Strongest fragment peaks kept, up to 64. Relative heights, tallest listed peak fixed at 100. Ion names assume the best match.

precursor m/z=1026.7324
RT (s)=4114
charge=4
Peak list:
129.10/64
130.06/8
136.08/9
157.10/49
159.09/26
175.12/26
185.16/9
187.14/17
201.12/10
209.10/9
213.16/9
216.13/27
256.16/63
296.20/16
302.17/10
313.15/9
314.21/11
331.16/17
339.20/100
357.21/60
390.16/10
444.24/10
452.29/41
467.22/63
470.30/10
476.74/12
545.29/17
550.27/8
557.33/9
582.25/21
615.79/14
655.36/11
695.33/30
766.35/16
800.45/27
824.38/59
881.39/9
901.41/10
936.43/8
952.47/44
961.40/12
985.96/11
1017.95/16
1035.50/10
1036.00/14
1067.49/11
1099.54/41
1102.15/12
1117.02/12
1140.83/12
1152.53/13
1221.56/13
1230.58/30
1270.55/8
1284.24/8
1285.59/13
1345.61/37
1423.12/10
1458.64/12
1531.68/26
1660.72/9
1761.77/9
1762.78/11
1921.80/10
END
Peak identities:
175.12	y1
467.22	y3
582.25	y4
695.33	y5
824.38	y6
952.47	y7
476.74	y7^2+
1099.54	y8
550.27	y8^2+
1230.58	y9
615.79	y9^2+
1345.61	y10
1531.68	y11
766.35	y11^2+
1660.72	y12
1761.77	y13
881.39	y13^2+
1921.80	y14
961.40	y14^2+
1017.95	y15^2+
1067.49	y16^2+
1117.02	y17^2+
1152.53	y18^2+
1102.15	y27^3+
157.10	b1
256.16	b2
357.21	b3
470.30	b4
557.33	b5
800.45	b7
936.43	b17^2+
985.96	b18^2+
1035.50	b19^2+
339.20	b3-H2O
452.29	b4-H2O
129.10	a1
185.16	int. VI-CO
201.12	int. VT
209.10	int. AH
213.16	int. VI
216.13	int. SK
296.20	int. VTI-H2O
302.17	int. TIS
313.15	int. SKD-H2O
314.21	int. VTI
331.16	int. SKD
390.16	int. PYE
444.24	int. ISKD
136.08	immonium Y
159.09	immonium W
1036.00	b19^2+ isotope
1762.78	y13 isotope
Candidate sequences:
- [+43.0058]-LVTISKDPYEAC[+57.0215]DGAHAVVIC[+57.0215]TEWDMFKELDYER	confident, 99%
Modified residues: carbamylation on the N-terminus, carbamidomethylation on C12 and carbamidomethylation on C21 | Molecular formula: C180H271N45O59S3 | Theoretical neutral mass: 4102.8751 Da | Protein match: UDP-glucose 6-dehydrogenase (UGDH, O60701) | Protein's organism: Homo sapiens | Neutral mass: 4102.900 Da

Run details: The sample was obtained from Homo sapiens. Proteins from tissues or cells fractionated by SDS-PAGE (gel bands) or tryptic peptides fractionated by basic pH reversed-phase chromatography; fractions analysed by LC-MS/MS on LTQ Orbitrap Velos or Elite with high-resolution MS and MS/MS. The sample: clinical group: histologically normal; time: fetal; material: testis; extract: basic reversed-phase peptide fractionation; method: basic reversed-phase fractionation, LTQ Orbitrap Elite; fraction: 28. Enzyme: trypsin. Tandem mass spectra were obtained by HCD.